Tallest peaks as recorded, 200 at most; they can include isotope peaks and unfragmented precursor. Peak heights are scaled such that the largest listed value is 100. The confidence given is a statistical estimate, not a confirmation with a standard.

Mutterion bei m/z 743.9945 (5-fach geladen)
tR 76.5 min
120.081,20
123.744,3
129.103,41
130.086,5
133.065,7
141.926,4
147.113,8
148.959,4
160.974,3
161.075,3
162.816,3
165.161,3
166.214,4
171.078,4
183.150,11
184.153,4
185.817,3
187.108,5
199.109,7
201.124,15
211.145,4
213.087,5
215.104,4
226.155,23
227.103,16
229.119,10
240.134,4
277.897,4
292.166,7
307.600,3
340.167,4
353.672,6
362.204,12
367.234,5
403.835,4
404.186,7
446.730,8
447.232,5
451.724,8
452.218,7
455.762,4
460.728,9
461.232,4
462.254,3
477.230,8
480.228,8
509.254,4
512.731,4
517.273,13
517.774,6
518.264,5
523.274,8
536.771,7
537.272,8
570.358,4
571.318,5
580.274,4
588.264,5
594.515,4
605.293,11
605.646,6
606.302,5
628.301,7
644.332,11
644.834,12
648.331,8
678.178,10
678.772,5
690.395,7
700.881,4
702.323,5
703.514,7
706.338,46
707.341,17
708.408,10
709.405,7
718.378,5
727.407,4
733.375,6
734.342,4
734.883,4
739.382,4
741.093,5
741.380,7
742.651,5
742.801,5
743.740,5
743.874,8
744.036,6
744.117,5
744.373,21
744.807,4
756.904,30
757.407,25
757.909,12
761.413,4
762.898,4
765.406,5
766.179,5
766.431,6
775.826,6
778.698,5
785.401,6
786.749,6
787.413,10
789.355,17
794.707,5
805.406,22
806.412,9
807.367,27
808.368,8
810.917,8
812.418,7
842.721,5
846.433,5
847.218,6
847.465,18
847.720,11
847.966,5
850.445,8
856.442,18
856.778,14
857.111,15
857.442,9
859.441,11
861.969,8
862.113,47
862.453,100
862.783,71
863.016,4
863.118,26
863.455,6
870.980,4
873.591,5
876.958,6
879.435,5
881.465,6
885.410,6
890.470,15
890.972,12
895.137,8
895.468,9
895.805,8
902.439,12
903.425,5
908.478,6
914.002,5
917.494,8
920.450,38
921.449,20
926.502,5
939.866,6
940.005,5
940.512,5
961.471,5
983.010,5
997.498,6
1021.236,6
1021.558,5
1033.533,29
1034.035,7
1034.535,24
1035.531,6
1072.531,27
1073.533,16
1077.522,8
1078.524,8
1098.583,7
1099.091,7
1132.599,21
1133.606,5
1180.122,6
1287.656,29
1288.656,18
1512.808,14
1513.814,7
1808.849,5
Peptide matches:
- DSFNKQSILVPEYKTDQPIPKPIGSQVTQDSQK, probability 90%
Modifications: none
Chemical formula: C164H263N43O55
Monoisotopic mass: 3714.9105 Da
Mass error: +6.9 ppm
Matched intensity: 59%
From protein: Uncharacterized protein LOC113508942 isoform X1 (LOC113508942, A0A7E5X5Q3)
Species: Trichoplusia ni
Measured neutral mass: 3714.936 Da
Fragment assignments: 862.45 y(23)+++ isotope, 862.78 y(23)+++ 2nd isotope, 862.11 y(23)+++, 706.34 y(6), 129.10 y(1)-H2O, 920.45 b(8), 756.90 y(14)++, 1033.53 b(9), 1287.66 y(12), 807.37 b(7), 863.12 y(23)+++ 3rd isotope, 757.41 y(14)++ isotope, 1034.54 b(9) isotope, 226.16 int PK, 805.41 y(7), 1132.60 b(10), 921.45 b(8) isotope, 120.08 immonium F, 1288.66 y(12) isotope, 789.36 b(7)-H2O, 707.34 y(6) isotope, 227.10 int PE, 201.12 int SI, 1512.81 y(14), 517.27 b(9)++, 644.83 y(12)++ isotope, 362.20 y(3), 757.91 y(14)++ 2nd isotope, 902.44 b(8)-H2O, 644.33 y(12)++, 183.15 int PI-CO, 605.29 y(5), 895.47 y(24)+++ isotope, 460.73 b(8)++, 806.41 y(7) isotope, 477.23 y(4), 147.11 y(1), 1077.52 y(10), 861.97 y(16)++, 451.72 b(8)-H2O++, 917.49 y(17)-NH3++, 895.14 y(24)+++, 895.81 y(24)+++ 2nd isotope, 1078.52 y(10) isotope, 808.37 b(7) isotope, 292.17 int YK, 452.22 b(8)-NH3++, 199.11 int PE-CO, 404.19 b(7)++, 1513.81 y(14) isotope, 353.67 y(6)++, 997.50 b(17)++, 1035.53 b(9) 2nd isotope, 517.77 b(9)++ isotope, 786.75 y(21)+++, 130.09 y(1)-NH3, 702.32 b(6)-H2O, 1133.61 b(10) isotope, 518.26 int PEYK, 588.26 y(5)-NH3, 903.43 b(8)-NH3, 211.15 int PI, 461.23 b(8)++ isotope, 734.34 int PEYKTD

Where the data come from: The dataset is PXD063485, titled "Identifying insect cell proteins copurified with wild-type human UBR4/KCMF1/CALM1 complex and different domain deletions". Sample source (organism): Trichoplusia ni. Recorded for this sample: strain: High Five cells; material: purified recombinant human UBR4/KCMF1/CALM1 complex with copurified insect proteins; extract: HisTrap affinity and size-exclusion purification. Cleaved with Asp-N. Mass spectrometer Orbitrap Exploris 480, fragmentation HCD.